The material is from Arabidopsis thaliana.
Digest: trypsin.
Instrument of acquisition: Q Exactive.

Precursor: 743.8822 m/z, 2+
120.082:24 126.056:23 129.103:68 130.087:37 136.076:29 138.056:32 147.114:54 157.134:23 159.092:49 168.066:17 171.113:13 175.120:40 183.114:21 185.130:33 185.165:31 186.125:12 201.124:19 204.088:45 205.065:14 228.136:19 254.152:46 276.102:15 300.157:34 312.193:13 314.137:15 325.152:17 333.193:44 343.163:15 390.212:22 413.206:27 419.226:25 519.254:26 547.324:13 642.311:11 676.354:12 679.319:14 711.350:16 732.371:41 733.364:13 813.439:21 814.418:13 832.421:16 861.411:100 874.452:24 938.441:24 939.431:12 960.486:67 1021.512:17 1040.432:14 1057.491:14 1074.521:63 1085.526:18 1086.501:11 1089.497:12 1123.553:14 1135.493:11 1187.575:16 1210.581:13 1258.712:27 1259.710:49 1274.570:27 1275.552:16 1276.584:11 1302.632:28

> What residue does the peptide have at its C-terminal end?
Residue: arginine (R).

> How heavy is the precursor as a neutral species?
From (m/z − 1.00728) × 2 we get 1485.750 Da.

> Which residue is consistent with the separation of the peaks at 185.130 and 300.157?
The gap is 115.027, which matches serine (S) with formylation, residue mass 115.027.

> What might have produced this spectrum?
  LAS(fo)INVENVETNR (prob. 0.85)

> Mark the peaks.
861.41: y7+
960.49: y8+
1074.52: y9+
732.37: y6+
175.12: y1+
300.16: b3+
185.13: b2+
1302.63: y11+
519.25: y4+
157.13: a2+
390.21: y3+
325.15: S(fo)IN-H2O internal
343.16: S(fo)IN internal
1057.49: y9-NH3+

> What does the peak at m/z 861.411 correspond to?
The peak at m/z 861.411 is y7+: the last 7 residues (ENVETNR), charge 1+.

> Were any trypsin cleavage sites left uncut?
No missed cleavages.

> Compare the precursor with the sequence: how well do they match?
The error is +5.0 ppm relative to the theoretical m/z of 743.8784.